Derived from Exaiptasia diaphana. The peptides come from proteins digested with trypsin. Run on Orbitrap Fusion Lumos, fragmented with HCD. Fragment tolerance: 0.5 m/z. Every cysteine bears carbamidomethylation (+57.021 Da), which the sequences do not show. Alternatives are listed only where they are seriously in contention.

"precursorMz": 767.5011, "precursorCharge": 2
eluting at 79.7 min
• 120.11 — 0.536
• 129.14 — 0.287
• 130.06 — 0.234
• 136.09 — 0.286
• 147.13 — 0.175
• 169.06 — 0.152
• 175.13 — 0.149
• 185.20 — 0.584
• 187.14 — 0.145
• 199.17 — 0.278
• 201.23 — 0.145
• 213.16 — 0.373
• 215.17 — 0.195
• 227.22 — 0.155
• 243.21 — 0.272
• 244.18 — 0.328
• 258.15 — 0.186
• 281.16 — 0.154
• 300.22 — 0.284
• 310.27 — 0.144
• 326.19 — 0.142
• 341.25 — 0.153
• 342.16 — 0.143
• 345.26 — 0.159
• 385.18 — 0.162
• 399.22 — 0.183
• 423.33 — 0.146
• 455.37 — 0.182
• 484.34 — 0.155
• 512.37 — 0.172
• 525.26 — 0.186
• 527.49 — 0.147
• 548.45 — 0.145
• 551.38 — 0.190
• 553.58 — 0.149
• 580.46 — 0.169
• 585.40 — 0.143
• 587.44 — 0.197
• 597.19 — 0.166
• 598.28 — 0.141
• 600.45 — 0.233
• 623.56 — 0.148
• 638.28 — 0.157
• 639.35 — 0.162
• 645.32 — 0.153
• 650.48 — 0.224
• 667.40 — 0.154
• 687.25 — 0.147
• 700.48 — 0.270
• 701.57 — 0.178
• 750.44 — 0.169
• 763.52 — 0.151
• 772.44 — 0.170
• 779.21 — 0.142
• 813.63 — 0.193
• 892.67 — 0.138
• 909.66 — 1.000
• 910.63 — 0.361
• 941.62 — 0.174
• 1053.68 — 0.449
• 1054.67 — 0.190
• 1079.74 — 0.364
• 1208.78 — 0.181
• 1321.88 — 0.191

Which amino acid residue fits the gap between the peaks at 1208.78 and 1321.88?
The spacing comes out at 113.10. That corresponds to leucine or isoleucine (L/I), residue mass 113.08.

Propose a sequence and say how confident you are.
VILEGLPLVLQVIK
Assignment confidence: confident, 99%

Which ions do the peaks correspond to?
147.13 y1, 600.45 y5, 909.66 y8, 1079.74 y10, 1208.78 y11, 1321.88 y12, 213.16 b2, 326.19 b3, 455.37 b4, 512.37 b5, 129.14 y1-H2O, 243.21 y2-NH3, 341.25 y3-H2O, 185.20 a2, 484.34 a5, 910.63 y8 iso1

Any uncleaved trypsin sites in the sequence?
Zero.

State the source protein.
Uncharacterized protein (A0A913XL24), residues 33 to 46.